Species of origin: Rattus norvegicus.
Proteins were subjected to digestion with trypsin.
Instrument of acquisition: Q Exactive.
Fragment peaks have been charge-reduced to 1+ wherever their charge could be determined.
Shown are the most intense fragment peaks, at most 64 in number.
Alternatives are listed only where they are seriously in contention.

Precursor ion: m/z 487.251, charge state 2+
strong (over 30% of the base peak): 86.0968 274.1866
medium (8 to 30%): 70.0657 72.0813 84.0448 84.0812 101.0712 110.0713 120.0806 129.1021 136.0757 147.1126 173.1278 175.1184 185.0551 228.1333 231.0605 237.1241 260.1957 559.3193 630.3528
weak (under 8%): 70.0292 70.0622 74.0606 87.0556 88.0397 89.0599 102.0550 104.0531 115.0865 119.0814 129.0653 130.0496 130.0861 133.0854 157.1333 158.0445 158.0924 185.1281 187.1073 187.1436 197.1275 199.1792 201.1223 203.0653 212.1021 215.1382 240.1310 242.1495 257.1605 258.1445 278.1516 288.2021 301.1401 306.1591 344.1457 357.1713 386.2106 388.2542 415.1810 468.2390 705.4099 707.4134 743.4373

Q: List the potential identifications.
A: N[Deamidated]DLAAVDVR [almost certain]

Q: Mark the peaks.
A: y1 (175.1184) | y2 (274.1866) | y5 (559.3193) | y6 (630.3528) | y7 (743.4373) | b2 (231.0605) | b3 (344.1457) | b4 (415.1810) | y1-NH3 (158.0924) | y2-NH3 (257.1605) | a1 (88.0397) | a2 (203.0653) | int. LA-CO (157.1333) | int. LA (185.1281) | int. AAV (242.1495) | immonium V (72.0813) | immonium L/I (86.0968)

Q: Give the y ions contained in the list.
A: y1, y2, y5, y6 and y7.